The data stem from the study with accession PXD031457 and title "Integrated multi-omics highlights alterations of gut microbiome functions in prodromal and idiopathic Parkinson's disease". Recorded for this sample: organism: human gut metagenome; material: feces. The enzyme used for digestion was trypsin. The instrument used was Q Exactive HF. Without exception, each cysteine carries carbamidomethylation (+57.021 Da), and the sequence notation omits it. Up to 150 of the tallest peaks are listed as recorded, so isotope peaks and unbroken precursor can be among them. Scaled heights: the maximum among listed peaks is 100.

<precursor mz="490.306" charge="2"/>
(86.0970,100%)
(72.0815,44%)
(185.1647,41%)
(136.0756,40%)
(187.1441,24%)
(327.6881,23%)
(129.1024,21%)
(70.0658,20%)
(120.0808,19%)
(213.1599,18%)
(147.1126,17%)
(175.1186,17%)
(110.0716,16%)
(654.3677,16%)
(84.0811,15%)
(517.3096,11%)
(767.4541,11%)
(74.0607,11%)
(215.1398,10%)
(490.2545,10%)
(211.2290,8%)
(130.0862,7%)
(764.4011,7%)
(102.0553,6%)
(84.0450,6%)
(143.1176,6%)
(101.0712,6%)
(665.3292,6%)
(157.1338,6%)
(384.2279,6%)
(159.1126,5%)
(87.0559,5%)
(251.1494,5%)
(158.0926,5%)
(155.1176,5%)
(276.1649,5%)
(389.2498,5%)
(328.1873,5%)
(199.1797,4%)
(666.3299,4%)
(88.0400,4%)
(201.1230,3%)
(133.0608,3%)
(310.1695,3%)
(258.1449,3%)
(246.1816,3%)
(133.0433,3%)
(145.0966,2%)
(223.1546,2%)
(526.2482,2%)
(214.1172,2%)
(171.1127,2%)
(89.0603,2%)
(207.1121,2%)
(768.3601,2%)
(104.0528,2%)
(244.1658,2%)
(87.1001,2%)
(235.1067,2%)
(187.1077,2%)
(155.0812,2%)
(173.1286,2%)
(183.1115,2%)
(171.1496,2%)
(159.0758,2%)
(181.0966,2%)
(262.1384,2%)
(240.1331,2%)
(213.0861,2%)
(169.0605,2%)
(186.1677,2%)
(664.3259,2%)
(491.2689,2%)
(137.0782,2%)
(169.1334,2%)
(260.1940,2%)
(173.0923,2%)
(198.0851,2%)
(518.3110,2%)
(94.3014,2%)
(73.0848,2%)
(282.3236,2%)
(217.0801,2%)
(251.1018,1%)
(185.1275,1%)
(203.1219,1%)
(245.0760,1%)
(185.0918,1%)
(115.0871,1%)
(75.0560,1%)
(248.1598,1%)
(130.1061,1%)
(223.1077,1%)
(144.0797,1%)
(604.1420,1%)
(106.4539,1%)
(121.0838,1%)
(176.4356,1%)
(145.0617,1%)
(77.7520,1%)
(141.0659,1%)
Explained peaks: 175.1186 = y1 +R, 276.1649 = y2 +T, 389.2498 = y3 +L, 517.3096 = y4 +Q, 654.3677 = y5 +H, 327.6881 = y5++, 767.4541 = y6 +L, 384.2279 = y6++, 213.1599 = b2 +LV, 158.0926 = y1-NH3, 185.1647 = a2, 187.1441 = internal LT-CO, 215.1398 = internal LT, 223.1546 = internal LH-CO, 251.1494 = internal LH, 72.0815 = Imm-V, 74.0607 = Imm-T, 84.0450 = Imm-Q-NH3, 86.0970 = Imm-L/I, 101.0712 = Imm-Q, 110.0716 = Imm-H, 73.0848 = Imm-V isotope, 87.1001 = Imm-L/I isotope, 186.1677 = a2 isotope, 328.1873 = y5++ isotope, 518.3110 = y4 isotope
Ranked matches:
* LVLHQLTR (prob. 99%)
Chemical formula: C44H78N14O11; Bond coverage: 6 of 7; Neutral mass: 978.597 Da; Residues whose order the peaks leave open: L1-V2